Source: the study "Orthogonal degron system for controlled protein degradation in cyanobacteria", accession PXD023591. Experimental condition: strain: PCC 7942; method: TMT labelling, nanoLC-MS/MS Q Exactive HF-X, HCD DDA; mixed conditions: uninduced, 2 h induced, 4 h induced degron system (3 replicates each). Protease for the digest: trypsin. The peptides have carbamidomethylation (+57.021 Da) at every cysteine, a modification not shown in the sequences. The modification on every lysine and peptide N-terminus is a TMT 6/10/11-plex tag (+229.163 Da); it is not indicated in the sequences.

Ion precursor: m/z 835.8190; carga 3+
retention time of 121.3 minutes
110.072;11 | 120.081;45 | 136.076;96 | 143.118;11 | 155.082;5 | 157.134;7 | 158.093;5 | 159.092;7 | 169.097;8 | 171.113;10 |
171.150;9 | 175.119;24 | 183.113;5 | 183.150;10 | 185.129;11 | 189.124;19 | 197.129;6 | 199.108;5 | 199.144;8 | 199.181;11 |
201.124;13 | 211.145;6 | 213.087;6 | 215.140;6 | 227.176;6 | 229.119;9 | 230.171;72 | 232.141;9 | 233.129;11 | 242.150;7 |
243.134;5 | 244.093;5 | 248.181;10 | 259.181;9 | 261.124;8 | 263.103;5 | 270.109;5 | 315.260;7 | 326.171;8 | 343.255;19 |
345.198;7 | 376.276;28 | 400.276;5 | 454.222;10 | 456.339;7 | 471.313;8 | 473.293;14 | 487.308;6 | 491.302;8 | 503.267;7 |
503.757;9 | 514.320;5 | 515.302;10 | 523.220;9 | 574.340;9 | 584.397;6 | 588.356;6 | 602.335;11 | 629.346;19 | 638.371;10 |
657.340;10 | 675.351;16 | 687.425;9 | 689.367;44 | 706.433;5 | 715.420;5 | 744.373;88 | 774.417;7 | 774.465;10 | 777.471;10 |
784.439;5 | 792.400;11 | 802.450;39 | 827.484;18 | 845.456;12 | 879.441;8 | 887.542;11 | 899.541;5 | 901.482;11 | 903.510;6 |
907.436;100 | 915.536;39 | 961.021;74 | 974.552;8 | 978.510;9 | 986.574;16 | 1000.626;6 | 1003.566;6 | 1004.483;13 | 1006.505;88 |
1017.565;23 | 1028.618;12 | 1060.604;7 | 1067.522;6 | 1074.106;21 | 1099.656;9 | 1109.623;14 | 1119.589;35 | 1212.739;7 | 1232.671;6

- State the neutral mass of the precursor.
  That works out to 2504.435 Da: (m/z − 1.00728) × 3.

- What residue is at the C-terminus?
  A, alanine.

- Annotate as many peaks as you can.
  189.124 -> y2, 343.255 -> b1, 400.276 -> b2, 514.320 -> b3, 629.346 -> b4, 744.373 -> b5, 907.436 -> b6, 1006.505 -> b7, 1119.589 -> b8, 1232.671 -> b9, 903.510 -> b12^2+, 961.021 -> b13^2+, 1017.565 -> b14^2+, 1074.106 -> b15^2+, 1109.623 -> b16^2+, 171.113 -> y2-H2O, 315.260 -> a1, 879.441 -> a6, 978.510 -> a7, 157.134 -> int LA-CO, 171.150 -> int VV-CO, 183.113 -> int LS-H2O, 185.129 -> int LA, 199.144 -> int VV, 199.181 -> int LL-CO, 201.124 -> int LS, 227.176 -> int LL, 229.119 -> int DI, 473.293 -> int KD, 487.308 -> int EK, 574.340 -> int SEK, 602.335 -> int EKD, 687.425 -> int LSEK, 689.367 -> int SEKD, 715.420 -> int EKDI, 136.076 -> immonium Y, 230.171 -> intact tag

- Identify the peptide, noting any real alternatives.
  LGNDDYVLLSEKDILAVVA
Match confidence: 90%

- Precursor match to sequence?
  With a calculated m/z of 835.8121, the error comes to +8.3 ppm.

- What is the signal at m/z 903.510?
  Ion: b12^2+. m/z: 903.510. Corresponds to the first 12 residues (LGNDDYVLLSEK), charge 2+.

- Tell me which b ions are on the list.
  b1, b2, b3, b4, b5, b6, b7, b8, b9, b12, b13, b14, b15 and b16.

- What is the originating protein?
  Co-chaperonin GroES (groES, P22880), residues 85 to 103.